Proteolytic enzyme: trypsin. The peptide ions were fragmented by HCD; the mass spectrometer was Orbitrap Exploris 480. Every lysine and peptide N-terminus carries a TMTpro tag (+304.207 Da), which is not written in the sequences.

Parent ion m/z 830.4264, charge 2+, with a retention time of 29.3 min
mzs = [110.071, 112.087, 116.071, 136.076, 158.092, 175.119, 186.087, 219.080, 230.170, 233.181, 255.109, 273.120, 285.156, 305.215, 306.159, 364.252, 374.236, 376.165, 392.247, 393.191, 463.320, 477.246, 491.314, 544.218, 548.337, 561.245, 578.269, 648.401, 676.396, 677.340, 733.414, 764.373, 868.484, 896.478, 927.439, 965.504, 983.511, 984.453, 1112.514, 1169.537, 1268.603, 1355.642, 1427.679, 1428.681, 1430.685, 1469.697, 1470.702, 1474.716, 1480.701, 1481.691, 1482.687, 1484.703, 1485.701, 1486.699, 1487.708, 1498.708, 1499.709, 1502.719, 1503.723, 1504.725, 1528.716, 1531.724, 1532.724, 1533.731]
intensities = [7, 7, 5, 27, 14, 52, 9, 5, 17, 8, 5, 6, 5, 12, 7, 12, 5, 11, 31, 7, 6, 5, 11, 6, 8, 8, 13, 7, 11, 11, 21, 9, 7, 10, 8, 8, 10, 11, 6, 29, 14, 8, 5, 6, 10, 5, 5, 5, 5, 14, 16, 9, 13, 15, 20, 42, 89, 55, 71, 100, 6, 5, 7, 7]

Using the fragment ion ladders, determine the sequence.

From precursor m/z 830.4264 and charge 2+, the neutral mass comes to 1658.838 Da.

The y ladder begins at 19.018 (water plus a proton) and is read from the C-terminus:
y1 175.119: +156.101 = R
y2 306.159: +131.040 = M
y3 393.191: +87.032 = S
y5 578.269: +185.078 = a gap that may be A + N, or G + Q (this step gives no order)
y6 677.340: +99.071 = V
y7 764.373: +87.033 = S
y8 927.439: +163.066 = Y
y9 984.453: +57.014 = G
y10 1112.514: +128.061 = Q
y11 1169.537: +57.023 = G
y12 1268.603: +99.066 = V
End of the y ladder to MH+: 391.24 = S with the terminal +304.21

b ions read from the N-terminal end; the starting point is a proton (1.007):
b1 392.247: +391.240 = S with the terminal +304.21
b2 491.314: +99.067 = V
b3 548.337: +57.023 = G
b4 676.396: +128.059 = Q
b5 733.414: +57.018 = G
b6 896.478: +163.064 = Y
b7 983.511: +87.033 = S

These steps get as far as SVGQGYSV[185.078]SMR, leaving the gaps open.

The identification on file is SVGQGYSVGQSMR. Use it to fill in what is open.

185.078 Da is GQ, whose residues add up to 185.080.
Whole peptide: calculated 1658.837 Da, measured 1658.838.

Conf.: confident
What each peak is: 175.119 is y1, 306.159 is y2, 393.191 is y3, 578.269 is y5, 677.340 is y6, 764.373 is y7, 927.439 is y8, 984.453 is y9, 1112.514 is y10, 1169.537 is y11, 1268.603 is y12, 392.247 is b1, 491.314 is b2, 548.337 is b3, 676.396 is b4, 733.414 is b5, 896.478 is b6, 983.511 is b7, 158.092 is y1-NH3, 376.165 is y3-NH3, 561.245 is y5-NH3, 965.504 is b7-H2O, 364.252 is a1, 463.320 is a2, 648.401 is a4, 868.484 is a6, 255.109 is int GQS-H2O, 273.120 is int GQS, 285.156 is int VGQ, 112.087 is Imm-R-NH3, 136.076 is Imm-Y, 305.215 is tag ion